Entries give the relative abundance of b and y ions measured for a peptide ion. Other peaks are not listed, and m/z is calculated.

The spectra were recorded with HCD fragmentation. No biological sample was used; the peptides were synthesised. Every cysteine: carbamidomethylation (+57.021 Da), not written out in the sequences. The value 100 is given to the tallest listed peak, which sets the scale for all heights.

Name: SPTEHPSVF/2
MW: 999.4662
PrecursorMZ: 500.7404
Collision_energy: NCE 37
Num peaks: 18
166.086 100 y1+
185.092 61 b2+
265.155 26 y2+
276.624 3 b5++
286.140 6 b3+
325.151 44 b6++
352.187 4 y3+
368.667 13 b7++
415.182 8 b4+
449.239 41 y4+
457.224 6 y8++
552.241 67 b5+
586.298 7 y5+
649.294 16 b6+
736.326 20 b7+
816.389 23 y7+
835.394 6 b8+
913.441 3 y8+

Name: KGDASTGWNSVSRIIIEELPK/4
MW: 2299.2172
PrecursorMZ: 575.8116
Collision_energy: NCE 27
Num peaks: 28
147.113 5 y1+
244.166 19 y2+
357.250 3 y3+
364.713 4 y6++
372.188 4 b4+
402.188 18 b8++
459.220 12 b5+
486.292 5 y4+
499.959 3 y13+++
502.725 14 b10++
560.267 19 b6+
561.986 3 y14+++
599.364 51 y10++
615.335 15 y5+
617.289 58 b7+
648.898 55 y11++
673.826 7 b13++
692.414 91 y12++
728.419 20 y6+
730.368 15 b14++
749.435 100 y13++
786.910 8 b15++
803.368 22 b8+
841.503 3 y7+
842.475 11 y14++
843.452 4 b16++
870.986 7 y15++
917.411 7 b9+

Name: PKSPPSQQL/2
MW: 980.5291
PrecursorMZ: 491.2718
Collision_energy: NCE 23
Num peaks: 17
132.102 6 y1+
226.155 57 b2+
260.160 28 y2+
313.187 24 b3+
361.695 7 b7++
388.219 4 y3+
410.240 7 b4+
425.725 100 b8++
475.251 5 y4+
507.293 6 b5+
572.304 18 y5+
594.325 9 b6+
669.357 31 y6+
722.383 38 b7+
756.389 51 y7+
850.442 11 b8+
884.484 9 y8+

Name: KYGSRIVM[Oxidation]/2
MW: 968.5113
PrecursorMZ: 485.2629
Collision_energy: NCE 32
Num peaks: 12
166.053 18 y1+
265.122 5 y2+
292.166 6 b2+
296.664 2 b5++
402.740 5 b7++
421.215 2 y7++
592.320 3 b5+
621.339 4 y5+
678.360 94 y6+
705.404 3 b6+
804.473 5 b7+
841.424 100 y7+

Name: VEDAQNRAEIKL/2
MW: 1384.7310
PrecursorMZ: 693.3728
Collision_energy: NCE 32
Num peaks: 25
229.118 22 b2+
260.197 54 y2+
344.145 18 b3+
373.281 13 y3+
415.182 5 b4+
442.715 2 b8++
507.236 8 b9++
521.804 12 y9++
543.241 2 b5+
563.778 2 b10++
573.361 2 y5+
579.317 12 y10++
627.826 5 b11++
643.839 10 y11++
729.462 3 y6+
813.385 6 b7+
843.505 9 y7+
884.422 7 b8+
971.563 10 y8+
1013.465 100 b9+
1042.600 10 y9+
1126.549 77 b10+
1157.627 23 y10+
1254.644 2 b11+
1286.670 5 y11+

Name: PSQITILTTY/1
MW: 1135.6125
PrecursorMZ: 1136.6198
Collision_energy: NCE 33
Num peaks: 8
185.092 5 b2+
283.129 3 y2+
313.151 100 b3+
426.235 63 b4+
527.282 52 b5+
640.366 34 b6+
753.451 16 b7+
854.498 5 b8+

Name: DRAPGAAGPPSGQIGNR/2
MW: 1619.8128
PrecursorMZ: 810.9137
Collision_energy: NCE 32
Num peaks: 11
175.119 10 y1+
272.135 10 b2+
343.172 10 b3+
639.831 10 y14++
696.342 10 b8+
753.400 100 y16++
925.485 10 y9+
982.506 10 y10+
1053.544 5 y11+
1278.655 10 y14+
1349.692 5 y15+

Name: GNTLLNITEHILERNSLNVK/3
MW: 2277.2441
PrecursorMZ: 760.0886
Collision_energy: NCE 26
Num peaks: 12
172.072 11 b2+
273.119 32 b3+
386.203 16 b4+
499.287 11 b5+
661.881 5 y11++
726.414 11 b7+
776.926 37 y13++
833.468 26 y14++
890.489 95 y15++
947.031 100 y16++
1003.573 26 y17++
1054.097 16 y18++